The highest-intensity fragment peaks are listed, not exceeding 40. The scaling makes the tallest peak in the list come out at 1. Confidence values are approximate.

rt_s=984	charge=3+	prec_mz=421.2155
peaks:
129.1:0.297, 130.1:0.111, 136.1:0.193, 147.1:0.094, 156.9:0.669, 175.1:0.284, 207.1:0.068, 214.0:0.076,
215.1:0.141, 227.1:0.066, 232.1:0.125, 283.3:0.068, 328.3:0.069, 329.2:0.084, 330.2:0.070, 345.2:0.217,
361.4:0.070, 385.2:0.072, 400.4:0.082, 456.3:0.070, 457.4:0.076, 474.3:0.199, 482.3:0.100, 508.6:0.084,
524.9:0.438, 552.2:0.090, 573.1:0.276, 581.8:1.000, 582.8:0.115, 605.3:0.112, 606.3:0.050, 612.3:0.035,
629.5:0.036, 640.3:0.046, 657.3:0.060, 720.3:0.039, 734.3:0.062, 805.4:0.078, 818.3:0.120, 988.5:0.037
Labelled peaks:
175.1: y1
232.1: y2
345.2: y3
474.3: y4
605.3: y5
734.3: y6
805.4: y7
524.9: y9^2
581.8: y10^2
657.3: b6
329.2: b6^2
215.1: y2-NH3
328.3: y3-NH3
456.3: y4-H2O
640.3: b6-NH3
606.3: y5 M+1
Peptide call: VNSRAEMEIGR - very high, 99%
Backbone bonds with an ion: 9 of 10
Protein's organism: Mus musculus
Measured neutral mass: 1260.625 Da
Order not fixed by the main ion series: S3-R4

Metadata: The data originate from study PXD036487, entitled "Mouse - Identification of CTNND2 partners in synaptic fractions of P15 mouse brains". Derived from Mus musculus. The study seeks binding partners of the synaptic protein CTNND2 (delta-catenin) in developing synapses. Synaptic membrane fractions from postnatal day 15 mouse brains were immunoprecipitated with an anti-CTNND2 antibody or control rabbit IgG, and the bound proteins were identified by LC-MS/MS. The sample: strain: Swiss; material: brain synaptic membrane fraction; time: postnatal day 15. Proteolysis: trypsin. Instrument: Orbitrap Fusion; fragmentation: HCD. The fragment scans are low resolution (about ±0.5 m/z).